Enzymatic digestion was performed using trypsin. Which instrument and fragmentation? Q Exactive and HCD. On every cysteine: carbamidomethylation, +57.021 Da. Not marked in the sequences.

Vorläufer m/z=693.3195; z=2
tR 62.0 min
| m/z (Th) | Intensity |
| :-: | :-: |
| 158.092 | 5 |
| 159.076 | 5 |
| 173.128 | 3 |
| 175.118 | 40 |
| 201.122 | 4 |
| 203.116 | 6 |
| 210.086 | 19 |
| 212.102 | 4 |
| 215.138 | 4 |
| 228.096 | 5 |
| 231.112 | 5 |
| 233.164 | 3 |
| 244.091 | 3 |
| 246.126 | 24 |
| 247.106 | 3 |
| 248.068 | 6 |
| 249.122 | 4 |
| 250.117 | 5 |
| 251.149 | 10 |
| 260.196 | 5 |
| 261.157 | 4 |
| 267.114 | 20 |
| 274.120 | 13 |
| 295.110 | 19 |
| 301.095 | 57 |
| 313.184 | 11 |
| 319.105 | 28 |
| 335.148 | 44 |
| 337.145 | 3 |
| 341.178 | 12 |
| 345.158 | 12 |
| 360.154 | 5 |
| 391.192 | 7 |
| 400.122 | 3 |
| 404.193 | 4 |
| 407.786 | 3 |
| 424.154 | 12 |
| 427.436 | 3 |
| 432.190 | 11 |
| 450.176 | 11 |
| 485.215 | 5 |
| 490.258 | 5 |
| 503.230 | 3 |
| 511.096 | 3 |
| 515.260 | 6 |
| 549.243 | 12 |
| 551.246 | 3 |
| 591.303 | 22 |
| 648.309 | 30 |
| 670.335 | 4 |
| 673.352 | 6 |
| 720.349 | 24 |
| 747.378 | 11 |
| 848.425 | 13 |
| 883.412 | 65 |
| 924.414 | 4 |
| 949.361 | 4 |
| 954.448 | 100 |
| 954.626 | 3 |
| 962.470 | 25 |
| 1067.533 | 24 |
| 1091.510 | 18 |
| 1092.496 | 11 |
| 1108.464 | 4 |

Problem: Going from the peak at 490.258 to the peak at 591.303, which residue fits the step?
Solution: Gap 101.045: threonine (T), residue mass 101.048.

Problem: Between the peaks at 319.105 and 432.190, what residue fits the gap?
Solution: With a residue mass of 113.084, leucine or isoleucine (L/I) matches the gap of 113.085.

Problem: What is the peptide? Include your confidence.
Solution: ASCIAYETVTDR
Confidence: 99%
Close rivals: none

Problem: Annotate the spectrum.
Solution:
mz,ion
158.092,y1-NH3
159.076,b2
173.128,int TV-CO
175.118,y1
201.122,int TV
246.126,int CI-CO
248.068,int SC
274.120,int CI
301.095,b3-H2O
319.105,b3
345.158,int CIA
391.192,y3
404.193,a4
432.190,b4
485.215,b5-H2O
490.258,y4
503.230,b5
591.303,y5
720.349,y6
883.412,y7
954.448,y8
1067.533,y9

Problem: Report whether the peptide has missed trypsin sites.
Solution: None.

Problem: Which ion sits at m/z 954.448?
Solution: m/z 954.448 corresponds to y8, i.e. the last 8 residues (AYETVTDR), charge 1+.